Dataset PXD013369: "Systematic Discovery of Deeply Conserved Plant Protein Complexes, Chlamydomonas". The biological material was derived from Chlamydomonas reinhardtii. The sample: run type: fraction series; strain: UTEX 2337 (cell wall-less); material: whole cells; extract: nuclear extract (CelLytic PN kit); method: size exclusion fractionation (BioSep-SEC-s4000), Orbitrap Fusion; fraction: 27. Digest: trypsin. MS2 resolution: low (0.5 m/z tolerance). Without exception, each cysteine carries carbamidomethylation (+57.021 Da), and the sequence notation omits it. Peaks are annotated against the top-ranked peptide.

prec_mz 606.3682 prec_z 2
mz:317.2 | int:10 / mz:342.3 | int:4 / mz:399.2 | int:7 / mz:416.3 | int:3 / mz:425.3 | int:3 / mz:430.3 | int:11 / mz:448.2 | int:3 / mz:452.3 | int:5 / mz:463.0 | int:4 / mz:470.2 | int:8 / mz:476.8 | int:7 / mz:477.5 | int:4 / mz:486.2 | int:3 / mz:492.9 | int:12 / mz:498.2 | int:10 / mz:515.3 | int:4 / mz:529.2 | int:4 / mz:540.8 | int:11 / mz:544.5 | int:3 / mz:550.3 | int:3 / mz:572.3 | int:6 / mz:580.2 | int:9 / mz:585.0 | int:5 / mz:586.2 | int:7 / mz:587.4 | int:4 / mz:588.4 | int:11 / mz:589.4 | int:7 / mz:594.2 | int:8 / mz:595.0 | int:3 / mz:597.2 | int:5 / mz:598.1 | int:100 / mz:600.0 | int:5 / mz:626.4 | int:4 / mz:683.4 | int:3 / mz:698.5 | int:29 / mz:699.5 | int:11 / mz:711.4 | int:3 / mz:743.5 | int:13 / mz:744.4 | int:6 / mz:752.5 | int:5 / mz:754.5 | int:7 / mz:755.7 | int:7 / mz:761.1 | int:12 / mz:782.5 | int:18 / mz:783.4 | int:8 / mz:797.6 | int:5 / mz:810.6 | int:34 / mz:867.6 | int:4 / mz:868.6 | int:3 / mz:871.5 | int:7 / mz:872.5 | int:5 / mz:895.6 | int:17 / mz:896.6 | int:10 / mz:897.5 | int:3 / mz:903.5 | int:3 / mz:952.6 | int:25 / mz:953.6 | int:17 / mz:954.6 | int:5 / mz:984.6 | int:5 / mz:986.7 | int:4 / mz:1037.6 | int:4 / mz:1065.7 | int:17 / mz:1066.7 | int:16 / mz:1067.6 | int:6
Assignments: 317.2 is y3, 399.2 is b3-NH3, 416.3 is b3, 430.3 is y4, 529.2 is b4, 626.4 is y6, 782.5 is b7, 783.4 is b7 iso1, 867.6 is a8, 895.6 is b8, 896.6 is b8 iso1, 952.6 is b9, 953.6 is b9 iso1, 1065.7 is b10
Best match: RMQLGPVIGIK
Certainty: 0.80
Next best: RMQLGPVLGIK [0.15]
Observed mass: 1210.722 Da